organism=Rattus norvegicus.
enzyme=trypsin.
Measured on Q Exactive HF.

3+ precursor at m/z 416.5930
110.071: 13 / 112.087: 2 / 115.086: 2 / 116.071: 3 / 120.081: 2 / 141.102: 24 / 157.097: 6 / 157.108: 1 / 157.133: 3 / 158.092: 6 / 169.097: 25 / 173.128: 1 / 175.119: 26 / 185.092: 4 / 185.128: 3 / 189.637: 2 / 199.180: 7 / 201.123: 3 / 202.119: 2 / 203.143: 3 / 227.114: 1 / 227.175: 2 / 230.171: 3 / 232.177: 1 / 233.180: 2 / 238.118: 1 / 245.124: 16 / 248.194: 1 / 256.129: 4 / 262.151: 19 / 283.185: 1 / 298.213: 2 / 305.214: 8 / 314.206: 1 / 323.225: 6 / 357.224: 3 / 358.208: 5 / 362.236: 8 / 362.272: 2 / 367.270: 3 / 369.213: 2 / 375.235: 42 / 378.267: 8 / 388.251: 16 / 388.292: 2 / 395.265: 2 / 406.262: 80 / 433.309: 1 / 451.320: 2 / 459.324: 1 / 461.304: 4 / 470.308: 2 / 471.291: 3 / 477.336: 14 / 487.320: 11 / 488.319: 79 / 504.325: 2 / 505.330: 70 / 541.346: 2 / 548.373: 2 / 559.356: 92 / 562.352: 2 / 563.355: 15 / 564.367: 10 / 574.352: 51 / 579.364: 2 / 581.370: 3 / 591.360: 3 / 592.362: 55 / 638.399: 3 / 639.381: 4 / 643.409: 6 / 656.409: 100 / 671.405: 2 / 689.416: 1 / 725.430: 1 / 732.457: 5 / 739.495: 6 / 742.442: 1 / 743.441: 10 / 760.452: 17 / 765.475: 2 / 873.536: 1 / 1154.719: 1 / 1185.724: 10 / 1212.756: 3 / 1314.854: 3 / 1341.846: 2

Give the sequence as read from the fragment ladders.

Precursor m/z 416.5930 at 3+ works out to 1246.757 Da neutral mass.

Here is the y series, read from the C-terminus and starting from water plus a proton (19.018):
y1 175.119: +156.101 = R
y2 262.151: +87.032 = S
y3 375.235: +113.084 = L/I
y4 488.319: +113.084 = L/I
y5 559.356: +71.037 = A
y6 656.409: +97.053 = P
y7 743.441: +87.032 = S
Last y -> MH+ (whole peptide): 504.32 = possibly L/I + S, or T + V, after taking off the terminal +304.21

b ladder, read from the N-terminal end, beginning with a proton (1.007):
b1 406.262: +405.255 = T with the terminal +304.21
b2 505.330: +99.068 = V
b3 592.362: +87.032 = S
b4 689.416: +97.054 = P
b5 760.452: +71.036 = A
b6 873.536: +113.084 = L/I
MH+ less water exceeds the last b ion by 356.22, corresponding to an unresolved gap

Answer: the peptide is [+304.2071]-TVSPALISR, with calculated mass 1246.757 Da. The masses do not tell L from I, so that choice is not read from the ladders.

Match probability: 0.99
Assignments:
175.12 → y1
262.15 → y2
375.24 → y3
488.32 → y4
559.36 → y5
656.41 → y6
743.44 → y7
406.26 → b1
505.33 → b2
592.36 → b3
689.42 → b4
760.45 → b5
873.54 → b6
157.11 → y1-H2O
158.09 → y1-NH3
245.12 → y2-NH3
357.22 → y3-H2O
358.21 → y3-NH3
470.31 → y4-H2O
471.29 → y4-NH3
541.35 → y5-H2O
638.40 → y6-H2O
639.38 → y6-NH3
725.43 → y7-H2O
487.32 → b2-H2O
574.35 → b3-H2O
671.41 → b4-H2O
742.44 → b5-H2O
378.27 → a1
477.34 → a2
564.37 → a3
732.46 → a5
141.10 → internal-PA-CO
157.10 → internal-SP-CO
157.13 → internal-AL-CO
169.10 → internal-PA
173.13 → internal-IS-CO
185.09 → internal-SP
185.13 → internal-AL
199.18 → internal-LI-CO
201.12 → internal-IS
227.18 → internal-LI
238.12 → internal-SPA-H2O
256.13 → internal-SPA
298.21 → internal-ALI
314.21 → internal-LIS
369.21 → internal-SPAL
395.27 → internal-PALI
112.09 → imm R-NH3
305.21 → whole tag